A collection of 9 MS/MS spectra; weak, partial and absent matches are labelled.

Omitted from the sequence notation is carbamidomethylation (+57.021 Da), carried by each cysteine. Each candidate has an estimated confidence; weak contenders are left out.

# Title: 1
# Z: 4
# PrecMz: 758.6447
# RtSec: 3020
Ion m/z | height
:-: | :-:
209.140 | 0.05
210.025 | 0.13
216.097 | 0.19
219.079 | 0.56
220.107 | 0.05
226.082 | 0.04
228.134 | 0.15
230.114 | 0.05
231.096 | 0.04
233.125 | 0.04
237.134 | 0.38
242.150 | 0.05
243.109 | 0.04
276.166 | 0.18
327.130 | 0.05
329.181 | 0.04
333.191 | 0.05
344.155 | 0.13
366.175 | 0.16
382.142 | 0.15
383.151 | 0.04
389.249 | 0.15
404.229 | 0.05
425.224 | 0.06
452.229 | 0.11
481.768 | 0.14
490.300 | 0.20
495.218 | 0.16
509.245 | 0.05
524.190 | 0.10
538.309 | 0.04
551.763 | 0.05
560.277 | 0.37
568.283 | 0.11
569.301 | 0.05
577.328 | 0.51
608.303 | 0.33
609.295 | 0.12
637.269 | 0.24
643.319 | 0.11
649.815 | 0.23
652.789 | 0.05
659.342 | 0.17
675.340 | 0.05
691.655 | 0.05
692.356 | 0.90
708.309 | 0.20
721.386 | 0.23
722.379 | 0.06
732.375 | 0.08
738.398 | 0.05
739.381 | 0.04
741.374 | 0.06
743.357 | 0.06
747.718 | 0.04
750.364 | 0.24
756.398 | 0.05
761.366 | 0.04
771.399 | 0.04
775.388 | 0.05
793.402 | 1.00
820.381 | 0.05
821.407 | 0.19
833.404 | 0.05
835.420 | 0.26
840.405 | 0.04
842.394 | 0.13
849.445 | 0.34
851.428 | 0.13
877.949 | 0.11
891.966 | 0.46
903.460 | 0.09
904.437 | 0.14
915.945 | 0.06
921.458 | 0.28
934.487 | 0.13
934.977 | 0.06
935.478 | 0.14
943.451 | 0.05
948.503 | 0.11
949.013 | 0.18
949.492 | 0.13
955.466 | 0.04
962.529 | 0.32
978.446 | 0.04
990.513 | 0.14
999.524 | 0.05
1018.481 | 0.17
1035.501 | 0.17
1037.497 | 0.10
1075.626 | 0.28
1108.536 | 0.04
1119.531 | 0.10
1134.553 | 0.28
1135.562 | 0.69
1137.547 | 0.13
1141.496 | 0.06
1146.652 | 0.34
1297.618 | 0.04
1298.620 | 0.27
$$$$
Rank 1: no reliable match
Measured neutral mass: 3030.550 Da

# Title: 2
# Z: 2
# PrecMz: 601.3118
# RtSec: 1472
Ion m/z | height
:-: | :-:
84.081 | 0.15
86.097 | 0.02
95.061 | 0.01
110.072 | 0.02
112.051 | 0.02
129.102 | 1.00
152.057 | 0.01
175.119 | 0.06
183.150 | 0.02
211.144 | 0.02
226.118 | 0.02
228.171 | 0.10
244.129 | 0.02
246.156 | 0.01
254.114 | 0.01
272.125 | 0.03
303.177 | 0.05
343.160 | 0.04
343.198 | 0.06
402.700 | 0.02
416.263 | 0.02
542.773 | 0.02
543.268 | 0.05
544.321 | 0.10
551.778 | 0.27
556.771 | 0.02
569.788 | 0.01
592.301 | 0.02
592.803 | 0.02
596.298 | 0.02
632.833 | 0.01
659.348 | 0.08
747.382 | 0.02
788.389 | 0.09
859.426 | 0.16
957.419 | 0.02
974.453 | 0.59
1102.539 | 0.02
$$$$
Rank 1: KVDALDHFQ(+0.98)K (less likely)
Measured neutral mass: 1200.609 Da
Explained peaks:
ion	m/z
y1-H2O	129.102
y8	974.453
y7	859.426
imm(K-NH3)	84.081
b2	228.171
y6	788.389
b3	343.198
y8-NH3	957.419
imm(L/I)	86.097
precursor-NH3^2	592.803
imm(H)	110.072
b2-NH3	211.144
precursor-H2O^2	592.301

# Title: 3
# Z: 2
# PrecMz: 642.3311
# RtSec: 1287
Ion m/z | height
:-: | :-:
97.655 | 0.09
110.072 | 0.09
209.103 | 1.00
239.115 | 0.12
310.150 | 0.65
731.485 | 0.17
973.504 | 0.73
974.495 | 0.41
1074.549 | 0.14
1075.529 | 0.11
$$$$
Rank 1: HAVPCTTRSPR selected as M+2 (about even); alternatively AHTPSVAASSQAR selected as M+1 (less likely)
The evidence is split between these peptides.
Measured neutral mass: 1282.648 Da (M+2 peak)
Explained peaks for the first candidate:
ion	m/z
b2	209.103
y8	974.495
imm(H)	110.072

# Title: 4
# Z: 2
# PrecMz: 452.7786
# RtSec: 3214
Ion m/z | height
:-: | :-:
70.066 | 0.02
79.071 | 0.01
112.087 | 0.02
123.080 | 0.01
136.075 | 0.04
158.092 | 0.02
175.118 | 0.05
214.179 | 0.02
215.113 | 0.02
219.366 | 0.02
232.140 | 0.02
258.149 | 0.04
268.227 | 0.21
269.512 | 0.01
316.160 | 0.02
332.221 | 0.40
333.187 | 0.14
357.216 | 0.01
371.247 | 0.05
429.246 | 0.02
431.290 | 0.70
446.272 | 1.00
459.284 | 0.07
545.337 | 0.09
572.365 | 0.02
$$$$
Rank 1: no peptide assigned
Measured neutral mass: 903.543 Da

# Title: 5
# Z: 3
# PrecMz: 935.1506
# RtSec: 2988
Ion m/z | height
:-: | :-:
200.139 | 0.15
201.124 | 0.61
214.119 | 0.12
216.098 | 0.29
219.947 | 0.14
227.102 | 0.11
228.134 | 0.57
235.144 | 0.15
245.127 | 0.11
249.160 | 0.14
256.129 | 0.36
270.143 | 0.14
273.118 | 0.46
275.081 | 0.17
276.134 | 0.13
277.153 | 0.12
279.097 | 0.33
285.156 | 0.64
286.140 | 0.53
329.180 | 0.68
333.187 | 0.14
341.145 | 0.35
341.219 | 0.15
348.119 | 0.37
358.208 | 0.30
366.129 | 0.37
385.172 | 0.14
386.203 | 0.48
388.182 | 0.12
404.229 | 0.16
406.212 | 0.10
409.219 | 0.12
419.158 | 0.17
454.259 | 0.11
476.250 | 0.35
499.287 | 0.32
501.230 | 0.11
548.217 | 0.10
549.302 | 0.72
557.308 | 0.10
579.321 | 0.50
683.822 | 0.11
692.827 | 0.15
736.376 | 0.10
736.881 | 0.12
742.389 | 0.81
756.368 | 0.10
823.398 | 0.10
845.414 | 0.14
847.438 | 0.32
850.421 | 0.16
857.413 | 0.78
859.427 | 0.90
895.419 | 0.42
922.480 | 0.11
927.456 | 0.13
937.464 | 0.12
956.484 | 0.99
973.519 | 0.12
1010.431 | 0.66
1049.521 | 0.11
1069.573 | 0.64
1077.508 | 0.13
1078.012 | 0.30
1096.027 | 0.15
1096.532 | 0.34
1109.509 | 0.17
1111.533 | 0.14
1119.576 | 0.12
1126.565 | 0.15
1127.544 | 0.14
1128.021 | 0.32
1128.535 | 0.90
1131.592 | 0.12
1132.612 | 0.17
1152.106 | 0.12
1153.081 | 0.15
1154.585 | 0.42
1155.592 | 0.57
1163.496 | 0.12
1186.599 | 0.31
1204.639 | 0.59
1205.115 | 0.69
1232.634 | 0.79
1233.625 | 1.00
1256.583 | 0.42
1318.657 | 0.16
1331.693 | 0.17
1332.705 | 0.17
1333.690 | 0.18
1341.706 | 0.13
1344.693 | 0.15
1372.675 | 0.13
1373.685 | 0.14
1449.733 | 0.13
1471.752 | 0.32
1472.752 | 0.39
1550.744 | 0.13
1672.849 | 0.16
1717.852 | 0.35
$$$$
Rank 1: ASNLLLN(+0.98)YKNPDQVYLVDYGLAYR (about even); alternatively ASNLLLNYKN(+0.98)PDQVYLVDYGLAYR (about even)
Positional isomers that this scan does not fully resolve.
Species: Homo sapiens
Measured neutral mass: 2802.430 Da
Explained peaks for the first candidate:
ion	m/z
b22^2	1233.625
y8	956.484
b15-NH3^2	859.427
y6	742.389
y10	1232.634
y7	857.413
y9	1069.573
y5	579.321
b4	386.203
b3	273.118
b13	1472.752
internal-PDQ	341.145
b15-NH3	1717.852
y18^2	1096.532
b5	499.287
a4	358.208
b10	1132.612
y11 13C	1332.705
y11	1331.693
y19^2	1153.081
internal-NLL	341.219
b12	1344.693
b13^2	736.881
y3	409.219
a3	245.127
internal-YKN	406.212

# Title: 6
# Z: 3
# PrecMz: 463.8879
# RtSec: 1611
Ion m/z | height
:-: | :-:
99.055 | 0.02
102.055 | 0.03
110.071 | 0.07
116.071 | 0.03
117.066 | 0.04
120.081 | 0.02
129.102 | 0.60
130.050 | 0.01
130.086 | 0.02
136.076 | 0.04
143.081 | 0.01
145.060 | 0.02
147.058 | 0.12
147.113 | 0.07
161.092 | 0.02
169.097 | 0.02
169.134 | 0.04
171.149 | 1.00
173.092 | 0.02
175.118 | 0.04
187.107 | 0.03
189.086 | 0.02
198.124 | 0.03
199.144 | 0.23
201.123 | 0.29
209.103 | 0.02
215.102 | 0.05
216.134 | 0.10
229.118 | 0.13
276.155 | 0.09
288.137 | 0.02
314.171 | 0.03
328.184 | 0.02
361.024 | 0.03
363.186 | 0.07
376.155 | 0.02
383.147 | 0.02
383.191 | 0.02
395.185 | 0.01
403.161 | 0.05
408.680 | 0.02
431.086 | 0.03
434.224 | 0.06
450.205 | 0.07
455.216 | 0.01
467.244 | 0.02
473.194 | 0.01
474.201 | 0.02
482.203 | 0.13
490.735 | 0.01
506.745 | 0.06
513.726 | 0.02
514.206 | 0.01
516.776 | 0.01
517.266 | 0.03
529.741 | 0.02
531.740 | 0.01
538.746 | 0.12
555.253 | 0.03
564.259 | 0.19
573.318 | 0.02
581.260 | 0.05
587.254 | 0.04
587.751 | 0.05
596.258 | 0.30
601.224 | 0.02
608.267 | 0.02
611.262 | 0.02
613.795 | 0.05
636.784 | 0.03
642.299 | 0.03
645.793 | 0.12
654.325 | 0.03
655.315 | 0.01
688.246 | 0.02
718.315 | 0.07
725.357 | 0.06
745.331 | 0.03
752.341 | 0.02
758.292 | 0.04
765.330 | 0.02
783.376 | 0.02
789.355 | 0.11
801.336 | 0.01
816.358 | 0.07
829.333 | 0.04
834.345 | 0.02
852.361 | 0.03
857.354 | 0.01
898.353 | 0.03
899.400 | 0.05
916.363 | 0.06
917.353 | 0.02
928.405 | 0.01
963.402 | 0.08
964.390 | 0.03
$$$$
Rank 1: no confident match
Measured neutral mass: 1388.642 Da

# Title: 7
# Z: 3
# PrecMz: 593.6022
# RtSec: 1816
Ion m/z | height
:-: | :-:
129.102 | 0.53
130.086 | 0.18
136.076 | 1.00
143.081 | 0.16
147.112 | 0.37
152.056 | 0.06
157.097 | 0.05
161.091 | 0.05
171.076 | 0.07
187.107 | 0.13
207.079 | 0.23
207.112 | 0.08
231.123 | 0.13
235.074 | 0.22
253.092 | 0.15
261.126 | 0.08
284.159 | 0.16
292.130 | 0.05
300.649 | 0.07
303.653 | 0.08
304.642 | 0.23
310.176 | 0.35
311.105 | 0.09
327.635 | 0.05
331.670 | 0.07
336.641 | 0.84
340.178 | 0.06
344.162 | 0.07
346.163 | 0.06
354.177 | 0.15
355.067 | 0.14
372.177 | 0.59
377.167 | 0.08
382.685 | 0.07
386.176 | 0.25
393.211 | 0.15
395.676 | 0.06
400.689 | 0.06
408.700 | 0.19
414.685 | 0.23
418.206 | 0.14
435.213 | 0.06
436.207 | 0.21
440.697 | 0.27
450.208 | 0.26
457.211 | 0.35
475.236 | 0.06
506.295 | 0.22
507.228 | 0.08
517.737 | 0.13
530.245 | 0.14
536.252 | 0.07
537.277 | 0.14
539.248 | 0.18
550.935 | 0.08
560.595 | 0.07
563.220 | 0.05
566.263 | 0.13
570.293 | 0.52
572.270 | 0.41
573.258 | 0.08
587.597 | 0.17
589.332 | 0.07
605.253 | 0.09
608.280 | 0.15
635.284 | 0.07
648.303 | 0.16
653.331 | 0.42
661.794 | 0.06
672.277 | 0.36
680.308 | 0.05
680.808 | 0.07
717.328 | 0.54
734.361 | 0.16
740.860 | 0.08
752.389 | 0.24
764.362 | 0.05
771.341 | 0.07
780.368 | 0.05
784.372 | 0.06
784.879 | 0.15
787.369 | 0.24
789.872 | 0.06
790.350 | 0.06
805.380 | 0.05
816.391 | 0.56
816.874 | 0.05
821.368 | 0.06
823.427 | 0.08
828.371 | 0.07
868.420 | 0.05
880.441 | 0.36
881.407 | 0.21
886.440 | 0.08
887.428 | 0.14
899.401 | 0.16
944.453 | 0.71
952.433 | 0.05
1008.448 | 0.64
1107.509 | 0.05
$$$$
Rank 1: M(+15.99)SGKHDVGAYM(+31.99)LMYK (about even); alternatively M(+15.99)SGKHDVGAYMLM(+31.99)YK (about even)
Positional isomers that this scan does not fully resolve.
Species: Homo sapiens
Measured neutral mass: 1777.785 Da
Explained peaks for the first candidate:
ion	m/z
imm(Y)	136.076
b6^2	336.641
y8	1008.448
y14^2	816.391
y5	717.328
y1-H2O	129.102
precursor-CH4SO^3	572.270
y1	147.112
b6	672.277
y2	310.176
y6^2	440.697
b9^2	450.208
b7^2	386.176
a2	207.079
b8^2	414.685
b2	235.074
y1-NH3	130.086
precursor-H2O^3	587.597
b9	899.401
internal-HD	253.092
b6-CH4SO	608.280
y4-NH3	537.277
b7-H2O^2	377.167
b7	771.341
y11^2 13C	680.808
b2-CH4SO	171.076
b8	828.371
y9	1107.509
internal-GAY	292.130
internal-VG	157.097
b6-H2O^2	327.635
y11^2	680.308
y13-NH3^2	764.362

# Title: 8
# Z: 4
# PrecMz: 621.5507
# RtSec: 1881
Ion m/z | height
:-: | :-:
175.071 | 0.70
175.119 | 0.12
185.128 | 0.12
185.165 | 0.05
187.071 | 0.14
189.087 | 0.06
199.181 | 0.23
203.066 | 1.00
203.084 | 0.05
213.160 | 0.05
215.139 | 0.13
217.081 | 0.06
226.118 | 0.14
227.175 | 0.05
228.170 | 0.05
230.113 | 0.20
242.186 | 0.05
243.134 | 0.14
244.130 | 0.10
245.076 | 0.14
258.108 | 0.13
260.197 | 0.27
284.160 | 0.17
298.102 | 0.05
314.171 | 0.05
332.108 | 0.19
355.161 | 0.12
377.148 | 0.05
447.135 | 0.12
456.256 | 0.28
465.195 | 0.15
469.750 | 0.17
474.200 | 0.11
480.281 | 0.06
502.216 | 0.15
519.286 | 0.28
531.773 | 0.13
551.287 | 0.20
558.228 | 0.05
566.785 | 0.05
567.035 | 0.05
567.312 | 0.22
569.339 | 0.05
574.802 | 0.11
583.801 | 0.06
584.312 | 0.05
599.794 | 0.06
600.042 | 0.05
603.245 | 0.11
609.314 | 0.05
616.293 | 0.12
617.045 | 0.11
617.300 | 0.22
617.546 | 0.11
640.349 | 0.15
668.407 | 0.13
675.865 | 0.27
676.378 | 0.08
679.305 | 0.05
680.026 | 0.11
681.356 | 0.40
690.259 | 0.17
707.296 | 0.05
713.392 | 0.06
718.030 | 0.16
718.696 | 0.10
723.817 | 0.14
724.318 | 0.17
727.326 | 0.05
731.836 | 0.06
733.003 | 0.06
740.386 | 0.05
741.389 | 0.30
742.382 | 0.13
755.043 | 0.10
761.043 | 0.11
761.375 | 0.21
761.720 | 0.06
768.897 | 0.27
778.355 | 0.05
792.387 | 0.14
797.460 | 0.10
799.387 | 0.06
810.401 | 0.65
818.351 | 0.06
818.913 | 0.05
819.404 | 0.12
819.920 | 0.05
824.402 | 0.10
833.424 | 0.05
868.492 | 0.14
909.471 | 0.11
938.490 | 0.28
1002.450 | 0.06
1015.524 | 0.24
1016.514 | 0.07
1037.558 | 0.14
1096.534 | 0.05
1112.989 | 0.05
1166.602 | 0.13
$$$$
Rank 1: SDQEAKP(+15.99)STEDLGDKKEGEYIK (less likely)
Measured neutral mass: 2482.174 Da
Explained peaks:
ion	m/z
b2	203.066
a2	175.071
y2	260.197
precursor-H2O^4 13C	617.300
y20^3 13C	761.375
y11^2	640.349
y10	1166.602
precursor-H2O^4 13C2	617.546
y20^3	761.043
precursor-H2O^4	617.045
y10-H2O^2	574.802
y21^3	799.387
y21^4	599.794
y10^2	583.801
y21^4 13C	600.042
y2-H2O	242.186

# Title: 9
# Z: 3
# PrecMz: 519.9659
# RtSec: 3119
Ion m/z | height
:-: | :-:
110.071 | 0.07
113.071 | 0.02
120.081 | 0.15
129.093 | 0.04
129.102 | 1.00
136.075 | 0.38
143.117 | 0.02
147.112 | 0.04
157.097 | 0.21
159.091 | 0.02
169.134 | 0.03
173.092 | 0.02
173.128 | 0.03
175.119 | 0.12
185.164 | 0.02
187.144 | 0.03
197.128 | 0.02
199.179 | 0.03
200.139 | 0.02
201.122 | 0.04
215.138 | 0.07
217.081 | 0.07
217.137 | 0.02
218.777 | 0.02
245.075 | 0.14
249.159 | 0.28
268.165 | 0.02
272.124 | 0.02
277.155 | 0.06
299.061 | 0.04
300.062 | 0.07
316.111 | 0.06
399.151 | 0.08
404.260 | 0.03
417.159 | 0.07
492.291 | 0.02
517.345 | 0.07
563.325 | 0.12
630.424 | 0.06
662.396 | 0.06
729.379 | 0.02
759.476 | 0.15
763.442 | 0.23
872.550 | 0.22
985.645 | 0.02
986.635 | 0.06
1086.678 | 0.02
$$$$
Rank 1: no peptide assigned
Measured neutral mass: 1556.876 Da

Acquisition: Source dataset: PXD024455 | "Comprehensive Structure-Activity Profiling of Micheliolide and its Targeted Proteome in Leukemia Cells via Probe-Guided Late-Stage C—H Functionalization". The biological material was derived from Homo sapiens. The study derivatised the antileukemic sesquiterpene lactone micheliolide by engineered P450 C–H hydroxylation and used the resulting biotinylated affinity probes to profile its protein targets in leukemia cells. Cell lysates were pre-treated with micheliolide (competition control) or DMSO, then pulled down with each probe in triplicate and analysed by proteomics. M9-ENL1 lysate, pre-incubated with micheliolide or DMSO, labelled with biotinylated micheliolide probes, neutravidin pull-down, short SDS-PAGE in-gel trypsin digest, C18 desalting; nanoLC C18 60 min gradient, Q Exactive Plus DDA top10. Experimental condition: strain: M9-ENL1; material: cell lysate; extract: neutravidin pull-down with biotinylated micheliolide probe. Digestion was done with trypsin. Instrument: Q Exactive Plus; fragmentation: HCD.